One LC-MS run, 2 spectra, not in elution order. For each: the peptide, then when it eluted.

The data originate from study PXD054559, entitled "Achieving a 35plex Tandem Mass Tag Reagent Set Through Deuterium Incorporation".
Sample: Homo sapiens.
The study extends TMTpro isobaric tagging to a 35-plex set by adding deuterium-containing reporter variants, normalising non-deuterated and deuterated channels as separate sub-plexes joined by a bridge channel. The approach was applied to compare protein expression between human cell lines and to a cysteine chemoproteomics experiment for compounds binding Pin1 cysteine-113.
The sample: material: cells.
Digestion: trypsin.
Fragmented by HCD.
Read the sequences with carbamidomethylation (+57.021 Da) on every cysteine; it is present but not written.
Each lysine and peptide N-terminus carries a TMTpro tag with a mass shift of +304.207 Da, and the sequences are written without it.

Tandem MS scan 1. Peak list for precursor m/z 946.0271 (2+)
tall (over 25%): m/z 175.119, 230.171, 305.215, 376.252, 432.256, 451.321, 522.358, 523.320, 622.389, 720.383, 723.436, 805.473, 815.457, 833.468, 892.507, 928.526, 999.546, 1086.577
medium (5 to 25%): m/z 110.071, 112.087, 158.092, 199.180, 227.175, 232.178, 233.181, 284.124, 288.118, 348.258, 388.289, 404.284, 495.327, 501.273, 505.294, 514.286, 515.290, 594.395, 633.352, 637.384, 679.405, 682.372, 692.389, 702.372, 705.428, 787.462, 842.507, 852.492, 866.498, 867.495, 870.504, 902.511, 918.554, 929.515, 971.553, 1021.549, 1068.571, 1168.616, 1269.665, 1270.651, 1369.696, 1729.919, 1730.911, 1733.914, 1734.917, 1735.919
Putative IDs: {"AFVTFESPADAK": "99%"}
Assignments:
805.47 → y(5)
523.32 → b(2)
376.25 → b(1)
522.36 → y(2)
622.39 → b(3)
723.44 → b(4)
451.32 → y(1)
892.51 → y(6)
999.55 → b(6)
305.22 → tag ion
1086.58 → b(7)
637.38 → y(3)
870.50 → b(5)
348.26 → a(1)
1269.67 → y(9)
1369.70 → b(10)
495.33 → a(2)
594.40 → a(3)
1168.62 → y(8)
1021.55 → y(7)
705.43 → b(4)-H2O
787.46 → y(5)-H2O
852.49 → b(5)-H2O
1068.57 → b(7)-H2O
971.55 → a(6)
284.12 → internal PAD
842.51 → a(5)
RT: 64.6 min

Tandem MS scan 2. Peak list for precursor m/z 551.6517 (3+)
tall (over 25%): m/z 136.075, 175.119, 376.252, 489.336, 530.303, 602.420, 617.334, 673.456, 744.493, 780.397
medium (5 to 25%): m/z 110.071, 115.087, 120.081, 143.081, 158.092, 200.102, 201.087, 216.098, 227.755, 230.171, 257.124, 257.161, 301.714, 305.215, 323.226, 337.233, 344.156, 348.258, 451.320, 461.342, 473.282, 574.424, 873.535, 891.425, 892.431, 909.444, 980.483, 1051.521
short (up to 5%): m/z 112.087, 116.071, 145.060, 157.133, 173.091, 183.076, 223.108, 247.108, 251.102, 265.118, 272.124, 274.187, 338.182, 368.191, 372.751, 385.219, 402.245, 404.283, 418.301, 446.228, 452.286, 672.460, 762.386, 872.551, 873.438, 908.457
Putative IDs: {"ALIAAQ(+0.98)YSGAQVR": "85%"}
Assignments:
602.42 → b(3)
489.34 → b(2)
136.08 → imm. Y
617.33 → y(6)
673.46 → b(4)
780.40 → y(7)
530.30 → y(5)
376.25 → b(1)
175.12 → y(1)
744.49 → b(5)
909.44 → y(8)
873.54 → b(6)
305.22 → tag ion
143.08 → internal AA
980.48 → y(9)
115.09 → internal AA-CO
473.28 → y(4)
344.16 → internal SGAQ
891.43 → y(8)-H2O
200.10 → internal AQ
158.09 → y(1)-NH3
574.42 → a(3)
201.09 → internal AQ(+0.98)
461.34 → a(2)
348.26 → a(1)
257.16 → y(2)-NH3
257.12 → internal GAQ
216.10 → internal SGA
1051.52 → y(10)
402.25 → y(3)
385.22 → y(3)-NH3
223.11 → internal YS-CO
251.10 → internal YS
274.19 → y(2)
272.12 → internal AAQ(+0.98)
762.39 → y(7)-H2O
145.06 → internal SG
173.09 → internal AQ(+0.98)-CO
112.09 → imm. R-NH3
RT: 46.5 min